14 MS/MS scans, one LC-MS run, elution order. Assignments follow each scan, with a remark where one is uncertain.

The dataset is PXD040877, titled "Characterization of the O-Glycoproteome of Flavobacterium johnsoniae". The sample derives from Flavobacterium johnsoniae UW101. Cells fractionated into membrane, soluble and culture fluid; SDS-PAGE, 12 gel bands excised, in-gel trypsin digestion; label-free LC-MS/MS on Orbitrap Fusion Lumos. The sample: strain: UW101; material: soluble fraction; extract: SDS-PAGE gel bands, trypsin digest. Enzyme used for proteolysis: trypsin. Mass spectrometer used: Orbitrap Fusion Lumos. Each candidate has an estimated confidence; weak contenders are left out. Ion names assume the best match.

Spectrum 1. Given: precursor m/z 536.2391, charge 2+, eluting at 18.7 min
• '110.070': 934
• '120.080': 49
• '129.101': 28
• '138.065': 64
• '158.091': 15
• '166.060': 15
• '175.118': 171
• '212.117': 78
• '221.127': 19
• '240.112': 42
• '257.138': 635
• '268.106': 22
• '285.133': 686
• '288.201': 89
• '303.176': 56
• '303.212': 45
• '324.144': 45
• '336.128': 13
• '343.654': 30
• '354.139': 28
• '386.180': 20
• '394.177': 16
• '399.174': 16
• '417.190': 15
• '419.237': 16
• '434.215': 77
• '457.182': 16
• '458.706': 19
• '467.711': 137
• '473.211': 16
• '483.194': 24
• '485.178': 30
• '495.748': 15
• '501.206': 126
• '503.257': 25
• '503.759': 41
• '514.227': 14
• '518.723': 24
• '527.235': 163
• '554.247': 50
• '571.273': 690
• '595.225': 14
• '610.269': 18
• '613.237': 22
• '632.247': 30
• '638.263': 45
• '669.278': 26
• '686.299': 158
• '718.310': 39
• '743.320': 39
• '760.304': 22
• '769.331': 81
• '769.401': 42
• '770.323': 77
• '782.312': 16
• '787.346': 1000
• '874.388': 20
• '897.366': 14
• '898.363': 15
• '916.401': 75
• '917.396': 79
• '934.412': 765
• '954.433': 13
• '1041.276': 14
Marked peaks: y1 (175.118), y2 (303.176), y3 (434.215), y4 (571.273), y5 (686.299), y5(2+) (343.654), y6 (787.346), y6(2+) (394.177), y7 (934.412), y7(2+) (467.711), b2 (285.133), b3 (386.180), b4 (501.206), b5 (638.263), b7 (897.366), y1-NH3 (158.091), y3-NH3 (417.190), y4-NH3 (554.247), y5-NH3 (669.278), y6-H2O (769.331), y6-NH3 (770.323), y7-H2O (916.401), y7-NH3 (917.396), y7-H2O(2+) (458.706), b4-H2O (483.194), a2 (257.138), a4 (473.211), a5 (610.269), prec-H2O(2+) (527.235), internal TDH-H2O (336.128), internal TDH (354.139), internal TDHM (485.178), H immonium (110.070), F immonium (120.080), b7+i (898.363)
Rank 1: HFTDHMQR
Assignment confidence: near certain
Lower-ranked matches: none
PTMs: none
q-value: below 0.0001
Protein's organism: Flavobacterium johnsoniae
Observed mass: 1070.464 Da

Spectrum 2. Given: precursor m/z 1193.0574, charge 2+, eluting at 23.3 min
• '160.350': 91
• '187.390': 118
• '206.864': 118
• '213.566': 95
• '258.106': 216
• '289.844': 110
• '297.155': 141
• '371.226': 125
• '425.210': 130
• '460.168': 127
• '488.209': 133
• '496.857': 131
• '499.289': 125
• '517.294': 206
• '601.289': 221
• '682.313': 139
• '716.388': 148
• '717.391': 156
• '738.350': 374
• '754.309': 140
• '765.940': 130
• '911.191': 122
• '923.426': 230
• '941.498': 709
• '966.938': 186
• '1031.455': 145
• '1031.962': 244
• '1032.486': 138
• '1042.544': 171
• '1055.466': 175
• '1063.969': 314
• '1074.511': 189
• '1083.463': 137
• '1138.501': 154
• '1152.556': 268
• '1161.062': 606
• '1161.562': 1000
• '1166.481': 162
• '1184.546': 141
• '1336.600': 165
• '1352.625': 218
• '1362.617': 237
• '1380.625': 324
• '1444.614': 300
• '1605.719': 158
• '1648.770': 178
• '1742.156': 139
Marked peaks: y4 (517.294), y6 (716.388), y8 (941.498), y9 (1042.544), b4 (488.209), b5 (601.289), b6 (738.350), b8 (923.426), b9 (1083.463), b12 (1444.614), y3-H2O (371.226), b12-CH4SO (1380.625), a9 (1055.466), prec-CH4SO(2+) (1161.062), prec-NH3(2+) (1184.546), internal PQA (297.155), internal PQAQ (425.210), internal PQAQQE (682.313), prec-CH4SO(2+)+i (1161.562)
Rank 1: SDRELHGQC[Carbamidomethyl]M[Oxidation]ITPQAQQEIK
Assignment confidence: very likely
Lower-ranked matches: none
PTMs: carbamidomethylation on C9 and oxidation on M10
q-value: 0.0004
Protein's organism: Flavobacterium johnsoniae
Observed mass: 2384.100 Da

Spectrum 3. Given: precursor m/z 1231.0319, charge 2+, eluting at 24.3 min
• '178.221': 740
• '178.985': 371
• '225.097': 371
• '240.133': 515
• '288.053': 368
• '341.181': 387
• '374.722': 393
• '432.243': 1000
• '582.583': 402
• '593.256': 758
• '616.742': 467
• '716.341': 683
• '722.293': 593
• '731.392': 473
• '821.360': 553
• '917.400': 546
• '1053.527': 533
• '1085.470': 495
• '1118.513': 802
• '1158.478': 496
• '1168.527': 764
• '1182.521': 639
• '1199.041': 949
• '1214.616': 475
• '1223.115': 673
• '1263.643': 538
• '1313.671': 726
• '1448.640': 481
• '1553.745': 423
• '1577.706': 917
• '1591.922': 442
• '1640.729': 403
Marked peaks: y7 (917.400), y10 (1182.521), y14 (1640.729), b5 (593.256), b6 (722.293), b7 (821.360), y6-CH4SO (716.341), y10-CH4SO (1118.513), prec-CH4SO(2+) (1199.041)
Rank 1: YGEKDEVC[Carbamidomethyl]NAIGAHHDEIEM[Oxidation]K
Assignment confidence: very likely
Lower-ranked matches: none
PTMs: carbamidomethylation on C8 and oxidation on M20
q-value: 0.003
Protein's organism: Flavobacterium johnsoniae
Observed mass: 2460.049 Da

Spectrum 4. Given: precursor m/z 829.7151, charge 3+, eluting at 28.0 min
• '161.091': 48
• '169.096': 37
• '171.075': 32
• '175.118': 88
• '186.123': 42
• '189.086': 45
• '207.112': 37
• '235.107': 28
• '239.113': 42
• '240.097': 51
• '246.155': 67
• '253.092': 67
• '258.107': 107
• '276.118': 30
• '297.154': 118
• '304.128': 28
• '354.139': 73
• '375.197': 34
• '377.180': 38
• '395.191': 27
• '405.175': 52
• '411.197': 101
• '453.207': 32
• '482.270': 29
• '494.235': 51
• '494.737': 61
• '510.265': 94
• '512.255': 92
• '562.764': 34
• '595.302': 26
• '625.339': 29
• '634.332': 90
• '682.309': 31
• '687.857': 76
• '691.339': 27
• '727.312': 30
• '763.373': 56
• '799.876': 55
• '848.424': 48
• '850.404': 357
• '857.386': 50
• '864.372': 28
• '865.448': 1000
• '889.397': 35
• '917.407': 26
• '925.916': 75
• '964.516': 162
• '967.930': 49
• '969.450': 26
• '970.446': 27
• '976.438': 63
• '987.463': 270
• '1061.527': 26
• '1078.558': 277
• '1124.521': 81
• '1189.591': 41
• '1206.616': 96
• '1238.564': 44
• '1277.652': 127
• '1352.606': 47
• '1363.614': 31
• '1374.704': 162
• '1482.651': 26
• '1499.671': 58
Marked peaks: y1 (175.118), y5 (634.332), y6 (763.373), y7 (850.404), y8 (987.463), y8(2+) (494.235), y9 (1124.521), y9(2+) (562.764), y10 (1238.564), y11 (1352.606), y12 (1499.671), y13(2+) (799.876), y14(2+) (857.386), y15(2+) (925.916), y16(2+) (976.438), b2 (189.086), b3 (276.118), b8 (889.397), b9(2+) (494.737), b12 (1363.614), b12(2+) (682.309), y8-H2O (969.450), y15-NH3(2+) (917.407), y16-NH3(2+) (967.930), b2-H2O (171.075), b3-H2O (258.107), b4-H2O (405.175), a2 (161.091), internal THD (354.139), internal THDV (453.207), y8-H2O+i (970.446)
Rank 1: TSSFLTHDVFNNHHSESQLMR
Assignment confidence: near certain
Lower-ranked matches: none
PTMs: none
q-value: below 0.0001
Protein's organism: Flavobacterium johnsoniae
Observed mass: 2486.123 Da

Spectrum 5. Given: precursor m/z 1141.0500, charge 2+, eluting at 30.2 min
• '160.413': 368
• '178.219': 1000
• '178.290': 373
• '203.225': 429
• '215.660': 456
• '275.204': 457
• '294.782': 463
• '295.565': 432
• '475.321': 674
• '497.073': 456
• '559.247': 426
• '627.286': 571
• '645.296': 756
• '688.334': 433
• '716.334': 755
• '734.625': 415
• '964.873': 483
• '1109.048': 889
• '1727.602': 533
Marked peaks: y2 (275.204), y4 (475.321), b6 (645.296), b7 (716.334), b6-H2O (627.286)
Rank 1: ATSFTHAMQM[Oxidation]GTEIFHSLKK
Assignment confidence: long shot
Lower-ranked matches: ATSFTHAM[Oxidation]QMGTEIFHSLKK, long shot
Observed mass: 2280.085 Da

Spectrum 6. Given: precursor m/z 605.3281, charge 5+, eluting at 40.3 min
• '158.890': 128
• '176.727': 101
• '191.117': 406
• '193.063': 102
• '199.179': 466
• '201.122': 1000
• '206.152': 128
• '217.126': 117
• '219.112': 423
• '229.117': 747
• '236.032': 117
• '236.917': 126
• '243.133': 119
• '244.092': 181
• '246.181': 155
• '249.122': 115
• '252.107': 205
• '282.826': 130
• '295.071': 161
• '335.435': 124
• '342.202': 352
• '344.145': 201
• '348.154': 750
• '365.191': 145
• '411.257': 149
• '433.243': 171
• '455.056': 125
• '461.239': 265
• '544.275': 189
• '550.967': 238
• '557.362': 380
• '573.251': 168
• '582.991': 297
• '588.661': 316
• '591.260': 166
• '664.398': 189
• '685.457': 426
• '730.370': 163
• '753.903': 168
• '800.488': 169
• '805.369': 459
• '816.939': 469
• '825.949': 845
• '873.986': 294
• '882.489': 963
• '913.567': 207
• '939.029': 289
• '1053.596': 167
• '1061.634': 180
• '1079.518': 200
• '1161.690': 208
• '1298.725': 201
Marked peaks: y2 (246.181), y5 (557.362), y6 (685.457), y7 (800.488), y8 (913.567), y10 (1161.690), y15(2+) (825.949), y15(3+) (550.967), y16(2+) (882.489), y16(3+) (588.661), y17(2+) (939.029), b2 (219.112), b3 (348.154), b4 (461.239), b7 (805.369), y15-H2O(2+) (816.939), b5-H2O (544.275), a2 (191.117), a4 (433.243), internal DI-CO (201.122), internal DI (229.117), internal EL (243.133), internal QD (244.092), internal TF (249.122), internal GGH (252.107), internal IDL (342.202), internal DID (344.145), internal IGGH (365.191), internal PTIV (411.257)
Rank 1: FAELTQDIDLIIGGHTHTFLDKPTIVK
Assignment confidence: near certain
Lower-ranked matches: none
PTMs: none
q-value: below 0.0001
Protein's organism: Flavobacterium johnsoniae
Observed mass: 3021.604 Da

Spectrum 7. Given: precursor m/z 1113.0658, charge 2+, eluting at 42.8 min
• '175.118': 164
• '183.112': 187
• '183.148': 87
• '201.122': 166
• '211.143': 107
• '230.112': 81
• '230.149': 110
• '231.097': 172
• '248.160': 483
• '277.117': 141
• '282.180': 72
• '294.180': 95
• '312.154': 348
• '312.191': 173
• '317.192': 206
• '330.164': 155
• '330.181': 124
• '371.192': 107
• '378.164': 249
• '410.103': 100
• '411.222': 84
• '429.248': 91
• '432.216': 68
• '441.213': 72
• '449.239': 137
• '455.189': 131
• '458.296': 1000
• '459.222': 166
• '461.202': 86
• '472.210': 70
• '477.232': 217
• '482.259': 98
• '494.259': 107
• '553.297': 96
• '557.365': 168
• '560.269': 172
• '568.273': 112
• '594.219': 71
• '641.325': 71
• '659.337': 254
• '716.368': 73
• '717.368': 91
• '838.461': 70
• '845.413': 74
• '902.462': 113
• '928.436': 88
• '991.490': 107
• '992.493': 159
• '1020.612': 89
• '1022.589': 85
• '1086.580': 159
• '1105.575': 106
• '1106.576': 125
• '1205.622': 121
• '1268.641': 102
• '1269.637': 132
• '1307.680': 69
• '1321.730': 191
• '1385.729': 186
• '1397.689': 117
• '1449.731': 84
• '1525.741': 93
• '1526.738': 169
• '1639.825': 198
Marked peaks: y2 (248.160), y4 (458.296), y5 (557.365), y13 (1449.731), b2 (201.122), b3 (330.164), b4 (477.232), y2-H2O (230.149), y8-CH4SO (902.462), y10-CH4SO (1086.580), y13-CH4SO (1385.729), y13-H2O(2+) (716.368), b2-H2O (183.112), b3-H2O (312.154), b4-H2O (459.222), b6-H2O (659.337), a4 (449.239), internal PIT-H2O (294.180), internal PIT (312.191), internal GEIA (371.192), internal TEF (378.164), internal M[Oxidation]M[Oxidation]D (410.103)
Rank 1: VTEFVTVGEIAIM[Oxidation]M[Oxidation]DVPITK
Assignment confidence: very likely
Lower-ranked matches: none
PTMs: oxidation on M13 and oxidation on M14
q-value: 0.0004
Protein's organism: Flavobacterium johnsoniae
Observed mass: 2224.117 Da

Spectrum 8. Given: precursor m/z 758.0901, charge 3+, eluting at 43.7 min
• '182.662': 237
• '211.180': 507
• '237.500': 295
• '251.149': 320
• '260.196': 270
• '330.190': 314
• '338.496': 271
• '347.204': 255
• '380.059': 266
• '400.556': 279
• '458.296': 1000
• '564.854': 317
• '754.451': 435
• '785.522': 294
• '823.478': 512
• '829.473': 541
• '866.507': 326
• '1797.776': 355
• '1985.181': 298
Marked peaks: y2 (260.196), y4 (458.296), y9 (829.473), b7 (754.451), b3-H2O (330.190), b8-H2O (823.478)
Rank 1: HPLPPLVSVENFISAGGVPTLK
Assignment confidence: toss-up
Lower-ranked matches: none
Observed mass: 2271.248 Da

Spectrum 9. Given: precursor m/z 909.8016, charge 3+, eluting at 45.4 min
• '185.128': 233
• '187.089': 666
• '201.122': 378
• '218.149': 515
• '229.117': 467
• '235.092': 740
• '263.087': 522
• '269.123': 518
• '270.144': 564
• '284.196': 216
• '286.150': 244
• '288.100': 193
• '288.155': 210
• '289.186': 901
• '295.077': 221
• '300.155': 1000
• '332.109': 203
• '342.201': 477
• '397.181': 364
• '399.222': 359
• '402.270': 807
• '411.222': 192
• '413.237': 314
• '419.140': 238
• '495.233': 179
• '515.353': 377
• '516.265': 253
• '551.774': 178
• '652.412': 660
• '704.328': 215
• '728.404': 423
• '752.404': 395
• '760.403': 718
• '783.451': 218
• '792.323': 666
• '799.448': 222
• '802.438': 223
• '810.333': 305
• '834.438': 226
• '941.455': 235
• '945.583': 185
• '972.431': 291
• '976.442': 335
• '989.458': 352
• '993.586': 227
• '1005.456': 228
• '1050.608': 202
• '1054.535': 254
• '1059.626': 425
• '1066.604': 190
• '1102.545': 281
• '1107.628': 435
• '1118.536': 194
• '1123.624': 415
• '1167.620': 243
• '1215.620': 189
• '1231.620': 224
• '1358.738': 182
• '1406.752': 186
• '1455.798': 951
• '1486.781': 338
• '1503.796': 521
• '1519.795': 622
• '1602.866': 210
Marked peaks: y2 (218.149), y3 (289.186), y4 (402.270), y5 (515.353), y6 (652.412), y7 (799.448), y10 (1066.604), y11 (1123.624), y15 (1519.795), y15(2+) (760.403), b2 (263.087), y2-NH3 (201.122), y9-CH4SO (945.583), y11-CH4SO (1059.626), y15-CH4SO (1455.798), y15-CH4SO(2+) (728.404), y16-CH4SO (1602.866), b3-H2O (332.109), b4-H2O (419.140), a2 (235.092), internal PGN (269.123), internal SSL-H2O (270.144), internal LAV (284.196), internal SSL (288.155), internal DLA (300.155), internal LLD (342.201), internal PGNQ (397.181), internal DLAV (399.222), internal LDLA (413.237), internal PLM[Oxidation]H (495.233)
Rank 1: MMSSLLDLAVFPGNQGGPLM[Oxidation]HIIAAK
Assignment confidence: toss-up
Lower-ranked matches: MMSSLLDLAVFP[Oxidation]GNQGGPLMHIIAAK, long shot
Observed mass: 2726.383 Da

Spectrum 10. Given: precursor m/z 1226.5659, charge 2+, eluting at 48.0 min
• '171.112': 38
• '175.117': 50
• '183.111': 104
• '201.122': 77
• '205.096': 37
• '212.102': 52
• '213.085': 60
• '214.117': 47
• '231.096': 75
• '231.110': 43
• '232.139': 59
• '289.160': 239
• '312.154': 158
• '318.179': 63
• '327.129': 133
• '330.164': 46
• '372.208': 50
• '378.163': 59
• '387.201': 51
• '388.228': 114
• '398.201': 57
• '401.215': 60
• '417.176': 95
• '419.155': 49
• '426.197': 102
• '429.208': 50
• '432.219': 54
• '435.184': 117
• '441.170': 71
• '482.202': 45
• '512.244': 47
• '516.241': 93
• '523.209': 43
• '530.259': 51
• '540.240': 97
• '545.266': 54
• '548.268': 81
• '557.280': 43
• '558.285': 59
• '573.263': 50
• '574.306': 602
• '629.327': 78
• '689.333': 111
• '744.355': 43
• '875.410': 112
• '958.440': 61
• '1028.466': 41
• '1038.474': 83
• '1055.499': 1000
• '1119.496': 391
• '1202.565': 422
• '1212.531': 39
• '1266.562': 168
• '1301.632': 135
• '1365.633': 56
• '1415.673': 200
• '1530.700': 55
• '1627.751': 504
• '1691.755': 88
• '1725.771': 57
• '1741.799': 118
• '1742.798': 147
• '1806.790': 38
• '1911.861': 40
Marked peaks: y1 (175.117), y2 (232.139), y3 (289.160), y4 (388.228), y5 (574.306), y6 (689.333), y7 (875.410), y9 (1119.496), y10 (1266.562), y11 (1365.633), y14 (1691.755), b2 (201.122), b3 (330.164), y5-NH3 (557.280), y9-CH4SO (1055.499), y10-CH4SO (1202.565), y11-CH4SO (1301.632), y12-CH4SO (1415.673), y13-CH4SO (1530.700), y14-CH4SO (1627.751), y15-CH4SO (1741.799), b2-H2O (183.111), b3-H2O (312.154), b5-H2O (516.241), b6-H2O (629.327), b7-NH3 (744.355), internal VGG (214.117), internal FGI (318.179), internal NPD (327.129), internal TEF (378.163), internal PDNV (426.197), internal FGIN (432.219), internal TEFG (435.184), internal NPDN (441.170), internal PDNVF (573.263), y15-CH4SO+i (1742.798)
Rank 1: VTEFGINPDNVFPM[Oxidation]WDWVGGR
Assignment confidence: near certain
Lower-ranked matches: none
PTMs: oxidation on M14
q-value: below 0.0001
Protein's organism: Flavobacterium johnsoniae
Observed mass: 2451.117 Da

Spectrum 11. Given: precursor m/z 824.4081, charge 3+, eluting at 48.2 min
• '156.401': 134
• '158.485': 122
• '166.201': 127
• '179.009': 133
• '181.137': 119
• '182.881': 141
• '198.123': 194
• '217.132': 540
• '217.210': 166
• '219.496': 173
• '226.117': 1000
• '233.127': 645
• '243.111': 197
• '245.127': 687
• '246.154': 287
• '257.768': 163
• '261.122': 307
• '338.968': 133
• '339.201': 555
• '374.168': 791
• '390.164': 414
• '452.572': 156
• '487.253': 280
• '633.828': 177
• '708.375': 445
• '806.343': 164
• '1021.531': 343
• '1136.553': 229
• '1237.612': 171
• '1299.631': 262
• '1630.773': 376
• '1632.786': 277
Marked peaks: y2 (246.154), y6 (708.375), y9 (1021.531), y10 (1136.553), y11 (1299.631), y14 (1630.773), b2 (261.122), b3 (390.164), b2-H2O (243.111), a2 (233.127), internal LPQ (339.201), internal FELP (487.253)
Rank 1: [Acetyl]-AFELPQLPYAYDALEPHIDAR
Assignment confidence: very likely
Lower-ranked matches: none
PTMs: acetylation on the N-terminus
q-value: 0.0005
Protein's organism: Flavobacterium johnsoniae
Observed mass: 2470.202 Da

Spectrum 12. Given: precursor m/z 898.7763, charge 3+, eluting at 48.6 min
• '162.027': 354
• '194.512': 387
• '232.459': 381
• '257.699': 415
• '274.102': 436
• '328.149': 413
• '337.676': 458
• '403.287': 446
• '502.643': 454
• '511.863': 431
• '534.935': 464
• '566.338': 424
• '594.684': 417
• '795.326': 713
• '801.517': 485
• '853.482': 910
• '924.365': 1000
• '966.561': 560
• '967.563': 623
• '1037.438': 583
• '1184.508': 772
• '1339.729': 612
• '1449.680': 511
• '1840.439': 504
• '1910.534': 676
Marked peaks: y7 (853.482), y8 (966.561), b7 (795.326), b8 (924.365), b9 (1037.438), b10 (1184.508), internal SGE (274.102), y8+i (967.563)
Rank 1: IEADNHDELFTASGEVLLFEGFLK
Assignment confidence: very likely
Lower-ranked matches: none
PTMs: none
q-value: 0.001
Protein's organism: Flavobacterium johnsoniae
Observed mass: 2693.307 Da

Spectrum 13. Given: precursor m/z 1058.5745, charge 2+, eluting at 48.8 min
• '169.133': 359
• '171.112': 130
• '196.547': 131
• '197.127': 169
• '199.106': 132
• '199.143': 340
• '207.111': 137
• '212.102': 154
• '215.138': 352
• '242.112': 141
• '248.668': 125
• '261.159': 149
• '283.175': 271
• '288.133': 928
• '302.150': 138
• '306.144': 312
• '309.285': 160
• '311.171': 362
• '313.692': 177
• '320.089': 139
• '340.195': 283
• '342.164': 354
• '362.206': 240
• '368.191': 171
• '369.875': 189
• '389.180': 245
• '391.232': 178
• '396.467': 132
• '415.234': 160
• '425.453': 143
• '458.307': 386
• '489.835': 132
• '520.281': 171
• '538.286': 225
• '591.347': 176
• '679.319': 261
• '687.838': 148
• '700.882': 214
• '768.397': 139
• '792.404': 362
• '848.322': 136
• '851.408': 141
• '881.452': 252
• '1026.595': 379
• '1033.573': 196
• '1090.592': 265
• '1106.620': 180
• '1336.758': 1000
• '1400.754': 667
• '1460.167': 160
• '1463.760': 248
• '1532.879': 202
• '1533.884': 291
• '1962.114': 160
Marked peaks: y5 (591.347), y9 (1033.573), y10 (1090.592), y14 (1400.754), y14(2+) (700.882), b3 (306.144), b5 (520.281), y10-CH4SO (1026.595), y14-CH4SO (1336.758), y16-CH4SO (1532.879), b3-H2O (288.133), internal PGG (212.102), internal VPGG (311.171), internal FIT (362.206), internal PGGVG (368.191), y16-CH4SO+i (1533.884)
Rank 1: ASFITPVPGGVGPMTIAM[Oxidation]LLK
Assignment confidence: very likely
Lower-ranked matches: none
PTMs: oxidation on M18
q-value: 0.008
Protein's organism: Flavobacterium johnsoniae
Observed mass: 2115.134 Da

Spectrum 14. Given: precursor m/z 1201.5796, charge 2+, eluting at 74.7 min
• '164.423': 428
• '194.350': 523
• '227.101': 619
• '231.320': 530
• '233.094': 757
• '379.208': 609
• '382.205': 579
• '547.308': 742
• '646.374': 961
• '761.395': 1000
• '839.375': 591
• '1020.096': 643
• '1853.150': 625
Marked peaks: y5 (547.308), y6 (646.374), y7 (761.395), b2 (233.094), internal PE (227.101)
Rank 1: TMINPEYGFGGM[Oxidation]LTIDVGTLEK
Assignment confidence: toss-up
Lower-ranked matches: none
Observed mass: 2401.145 Da